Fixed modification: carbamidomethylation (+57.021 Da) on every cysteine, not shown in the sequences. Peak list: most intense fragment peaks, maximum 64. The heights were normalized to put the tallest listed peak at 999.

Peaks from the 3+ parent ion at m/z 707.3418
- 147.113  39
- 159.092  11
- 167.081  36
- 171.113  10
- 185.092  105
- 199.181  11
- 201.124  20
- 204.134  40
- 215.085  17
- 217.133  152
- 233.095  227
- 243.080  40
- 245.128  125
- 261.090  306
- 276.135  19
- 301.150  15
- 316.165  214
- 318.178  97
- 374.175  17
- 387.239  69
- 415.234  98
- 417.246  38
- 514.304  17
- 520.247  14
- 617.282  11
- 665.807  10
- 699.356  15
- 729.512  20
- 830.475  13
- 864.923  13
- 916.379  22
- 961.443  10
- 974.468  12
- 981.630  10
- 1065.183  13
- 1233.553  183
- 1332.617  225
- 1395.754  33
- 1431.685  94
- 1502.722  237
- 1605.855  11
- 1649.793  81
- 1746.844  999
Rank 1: EMIPFAVVGSDHEYQVNGK (high, 99%)
PTMs: none; Calculated monoisotopic mass: 2119.0044 Da; Mass error: -0.4 ppm; Cleavages seen: 12 of 18; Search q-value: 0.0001; Measured neutral mass: 2119.004 Da
Fragment annotation:
- 147.113  39 = y1
- 159.092  11 = unassigned
- 167.081  36 = unassigned
- 171.113  10 = internal AV
- 185.092  105 = unassigned
- 199.181  11 = unassigned
- 201.124  20 = unassigned
- 204.134  40 = y2
- 215.085  17 = unassigned
- 217.133  152 = internal PF-CO
- 233.095  227 = a2
- 243.080  40 = b2-H2O
- 245.128  125 = internal PF
- 261.090  306 = b2
- 276.135  19 = unassigned
- 301.150  15 = y3-NH3
- 316.165  214 = internal PFA
- 318.178  97 = y3
- 374.175  17 = b3
- 387.239  69 = unassigned
- 415.234  98 = internal PFAV
- 417.246  38 = y4
- 514.304  17 = internal PFAVV
- 520.247  14 = unassigned
- 617.282  11 = y11++
- 665.807  10 = unassigned
- 699.356  15 = unassigned
- 729.512  20 = unassigned
- 830.475  13 = unassigned
- 864.923  13 = y16-H2O++
- 916.379  22 = unassigned
- 961.443  10 = unassigned
- 974.468  12 = y8
- 981.630  10 = unassigned
- 1065.183  13 = unassigned
- 1233.553  183 = y11
- 1332.617  225 = y12
- 1395.754  33 = unassigned
- 1431.685  94 = y13
- 1502.722  237 = y14
- 1605.855  11 = unassigned
- 1649.793  81 = y15
- 1746.844  999 = y16

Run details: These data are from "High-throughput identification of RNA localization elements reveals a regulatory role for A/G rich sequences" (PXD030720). organism=Mus musculus. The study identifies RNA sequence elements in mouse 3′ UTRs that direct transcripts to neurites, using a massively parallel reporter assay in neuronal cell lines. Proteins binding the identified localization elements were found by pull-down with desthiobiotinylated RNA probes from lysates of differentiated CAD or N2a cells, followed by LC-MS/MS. Sample details: material: RNA pull-down eluate from differentiated neuronal cell lysate; extract: desthiobiotinylated RNA affinity purification. Enzymatic digestion was performed using trypsin. Acquisition was done on Q Exactive HF. Multiply charged fragments may be listed at their singly charged m/z, since the data were charge-deconvoluted.